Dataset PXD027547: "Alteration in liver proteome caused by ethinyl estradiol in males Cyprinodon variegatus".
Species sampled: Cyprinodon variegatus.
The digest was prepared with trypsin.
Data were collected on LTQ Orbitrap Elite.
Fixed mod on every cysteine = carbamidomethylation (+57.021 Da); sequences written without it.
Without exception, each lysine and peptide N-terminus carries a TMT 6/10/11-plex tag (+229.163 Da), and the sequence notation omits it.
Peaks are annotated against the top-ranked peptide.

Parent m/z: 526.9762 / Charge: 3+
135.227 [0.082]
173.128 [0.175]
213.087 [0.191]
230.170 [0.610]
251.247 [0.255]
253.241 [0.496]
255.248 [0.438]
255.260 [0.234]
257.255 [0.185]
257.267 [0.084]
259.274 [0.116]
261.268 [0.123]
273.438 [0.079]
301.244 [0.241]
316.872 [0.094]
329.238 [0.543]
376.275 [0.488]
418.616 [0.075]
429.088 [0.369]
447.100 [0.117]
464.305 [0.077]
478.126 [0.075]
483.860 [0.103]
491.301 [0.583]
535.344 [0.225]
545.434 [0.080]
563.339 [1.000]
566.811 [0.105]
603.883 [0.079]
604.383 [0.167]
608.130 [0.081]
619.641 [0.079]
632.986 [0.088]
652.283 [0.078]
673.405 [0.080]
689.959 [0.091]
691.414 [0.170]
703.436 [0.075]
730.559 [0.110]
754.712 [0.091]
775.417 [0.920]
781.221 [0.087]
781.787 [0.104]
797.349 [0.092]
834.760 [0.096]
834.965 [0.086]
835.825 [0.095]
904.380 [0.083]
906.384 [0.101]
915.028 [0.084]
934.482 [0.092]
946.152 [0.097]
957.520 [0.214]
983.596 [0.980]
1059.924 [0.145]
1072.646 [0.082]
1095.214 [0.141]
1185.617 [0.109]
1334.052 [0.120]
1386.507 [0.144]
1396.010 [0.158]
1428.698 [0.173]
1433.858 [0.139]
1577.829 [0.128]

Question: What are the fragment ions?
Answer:
563.339,b3
775.417,b5
230.170,tag ion
491.301,y2
329.238,b1
376.275,y1
301.244,a1
535.344,a3
957.520,b7-H2O
691.414,y4
604.383,y3
673.405,y4-H2O
464.305,a2

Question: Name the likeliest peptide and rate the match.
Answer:
1) VYAPDLSIDK: very strong

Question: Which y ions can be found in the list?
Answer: y1, y2, y3 and y4.

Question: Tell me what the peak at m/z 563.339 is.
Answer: The m/z 563.339 peak is b3, meaning the first 3 residues (VYA), charge 1+.

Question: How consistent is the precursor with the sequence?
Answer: The deviation from the calculated m/z of 526.9763 is -0.2 ppm.

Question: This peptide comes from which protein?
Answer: Gamma-interferon-inducible lysosomal thiol reductase (A0A3Q2FJI5), residues 146 to 155.